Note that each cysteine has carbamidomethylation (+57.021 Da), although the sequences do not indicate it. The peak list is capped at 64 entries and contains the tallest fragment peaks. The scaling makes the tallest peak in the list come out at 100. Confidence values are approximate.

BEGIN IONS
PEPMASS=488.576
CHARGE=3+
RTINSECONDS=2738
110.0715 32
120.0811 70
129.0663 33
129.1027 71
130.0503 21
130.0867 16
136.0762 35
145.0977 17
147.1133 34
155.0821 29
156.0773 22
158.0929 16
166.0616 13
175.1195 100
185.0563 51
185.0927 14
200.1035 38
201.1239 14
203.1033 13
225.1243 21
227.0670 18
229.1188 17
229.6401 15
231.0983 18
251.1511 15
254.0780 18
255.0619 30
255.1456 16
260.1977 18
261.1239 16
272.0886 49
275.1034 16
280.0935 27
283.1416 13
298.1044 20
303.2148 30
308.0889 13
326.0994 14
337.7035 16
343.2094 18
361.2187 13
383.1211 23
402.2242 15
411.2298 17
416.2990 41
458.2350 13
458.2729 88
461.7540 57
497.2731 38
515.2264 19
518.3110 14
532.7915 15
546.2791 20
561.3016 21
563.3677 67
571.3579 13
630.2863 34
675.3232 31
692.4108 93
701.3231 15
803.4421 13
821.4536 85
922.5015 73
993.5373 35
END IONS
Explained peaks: imm F (120.0811), int AG (129.0663), a1 (130.0503), y1-17 (158.0929), y1 (175.1195), int AGA (200.1035), int TE-28 (203.1033), int TE (231.0983), b2-18 (254.0780), b2-17 (255.0619), b2 (272.0886), y2 (303.2148), b3-17 (326.0994), y5-18^2+ (337.7035), b4-17 (383.1211), y6-18^2+ (402.2242), y6^2+ (411.2298), y3 (416.2990), y7^2+ (461.7540), y8^2+ (497.2731), y9^2+ (532.7915), y10^2+ (561.3016), y4 (563.3677), y5 (692.4108), y6-18 (803.4421), y6 (821.4536), y7 (922.5015), y8 (993.5373)
Hits:
#1 (ac)-DNAGAATEEFIKR - 0.99
Mods: acetylation on the N-terminus | Formula: C62H98N18O23 | Theoretical neutral mass: 1462.7052 Da | Matched intensity: 56% | Source protein: Fructose-bisphosphate aldolase C (ALDOC, P09972) | Measured neutral mass: 1462.706 Da | Residues whose order the peaks leave open: D1-N2

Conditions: Source organism: Homo sapiens. Protease for the digest: trypsin. Fragmentation type: HCD.